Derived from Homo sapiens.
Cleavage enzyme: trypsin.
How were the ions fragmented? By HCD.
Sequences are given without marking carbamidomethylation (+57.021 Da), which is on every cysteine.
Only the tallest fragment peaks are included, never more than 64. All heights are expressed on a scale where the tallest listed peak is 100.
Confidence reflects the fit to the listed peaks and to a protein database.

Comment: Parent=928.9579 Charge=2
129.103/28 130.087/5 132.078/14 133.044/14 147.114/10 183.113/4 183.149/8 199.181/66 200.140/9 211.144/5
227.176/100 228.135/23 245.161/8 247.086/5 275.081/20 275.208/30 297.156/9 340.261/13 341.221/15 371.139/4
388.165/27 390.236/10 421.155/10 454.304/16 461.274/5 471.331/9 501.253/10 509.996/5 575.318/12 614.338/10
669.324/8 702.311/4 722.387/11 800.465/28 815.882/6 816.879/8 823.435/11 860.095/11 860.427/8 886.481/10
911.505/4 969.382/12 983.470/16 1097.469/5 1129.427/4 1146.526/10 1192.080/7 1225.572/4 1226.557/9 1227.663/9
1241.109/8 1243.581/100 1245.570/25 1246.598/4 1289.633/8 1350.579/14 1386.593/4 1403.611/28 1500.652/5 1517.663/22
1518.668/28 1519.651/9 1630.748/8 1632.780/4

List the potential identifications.
1) ILLNCPYCTFNADKK (99%)

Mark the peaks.
y1-H2O 129.103, y1-NH3 130.087, imm C(cam) 133.044, y1 147.114, a2 199.181, int. LN-CO 200.140, b2 227.176, int. LN 228.135, int. NC-CO 247.086, int. NC 275.081, y2 275.208, b3 340.261, int. LLN 341.221, int. LNC 388.165, y3 390.236, int. CPY 421.155, b4 454.304, y4 461.274, int. LLNC 501.253, y5 575.318, b5 614.338, y11^2+ 702.311, y6 722.387, y13^2+ 815.882, y7 823.435, y8 983.470, y9 1146.526, y10-H2O 1225.572, y10-NH3 1226.557, y10 1243.581, y11-NH3 1386.593, y11 1403.611, y12-NH3 1500.652, y12 1517.663, y12 iso1 1518.668, y13 1630.748